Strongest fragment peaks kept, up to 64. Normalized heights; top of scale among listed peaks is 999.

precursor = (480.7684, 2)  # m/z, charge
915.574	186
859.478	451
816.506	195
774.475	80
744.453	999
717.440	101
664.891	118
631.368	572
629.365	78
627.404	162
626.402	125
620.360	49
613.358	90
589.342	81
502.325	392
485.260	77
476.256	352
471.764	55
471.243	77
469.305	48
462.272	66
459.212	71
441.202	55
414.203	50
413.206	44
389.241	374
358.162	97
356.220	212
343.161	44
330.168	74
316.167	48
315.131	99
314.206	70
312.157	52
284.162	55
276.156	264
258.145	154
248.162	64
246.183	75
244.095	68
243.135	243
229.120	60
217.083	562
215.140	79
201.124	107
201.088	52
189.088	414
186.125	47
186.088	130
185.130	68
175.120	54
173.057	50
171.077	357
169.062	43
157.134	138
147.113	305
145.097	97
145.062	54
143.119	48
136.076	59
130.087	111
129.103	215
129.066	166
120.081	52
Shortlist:
1. TDLEILEK - about even
2. TDLELLEK - about even
I/L variants: identical fragment masses.
Measured neutral mass: 959.522 Da
Annotation (first sequence):
| m/z | ion |
|---|---|
| 129.10 | y1-H2O |
| 130.09 | y1-NH3 |
| 147.11 | y1 |
| 189.09 | a2 |
| 201.12 | internal DL-CO |
| 215.14 | internal LE-CO |
| 217.08 | b2 |
| 229.12 | internal DL |
| 243.14 | internal LE |
| 258.15 | y2-H2O |
| 276.16 | y2 |
| 312.16 | b3-H2O |
| 330.17 | b3 |
| 356.22 | internal LEI |
| 358.16 | internal DLE |
| 389.24 | y3 |
| 441.20 | b4-H2O |
| 459.21 | b4 |
| 469.31 | internal LEIL |
| 471.24 | internal DLEI |
| 471.76 | p-H2O++ |
| 485.26 | internal EILE |
| 502.33 | y4 |
| 613.36 | y5-H2O |
| 631.37 | y5 |
| 744.45 | y6 |
| 859.48 | y7 |
Probably co-isolated: LAENVVVKIPMTK (3+), giving b2 185.13, y2 248.16, y4 476.26, y5 589.34, y6 717.44, y7 816.51, y8 915.57

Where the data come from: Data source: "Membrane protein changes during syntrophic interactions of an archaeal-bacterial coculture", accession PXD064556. Species listed for the study: Nitratidesulfovibrio vulgaris str. Hildenborough and Methanococcus maripaludis S2. Sample conditions: material: whole cells; medium: CCMA medium, anaerobic, 37 °C; time: stationary phase. The proteins had been digested by trypsin. Acquisition: HCD on Orbitrap Exploris 480.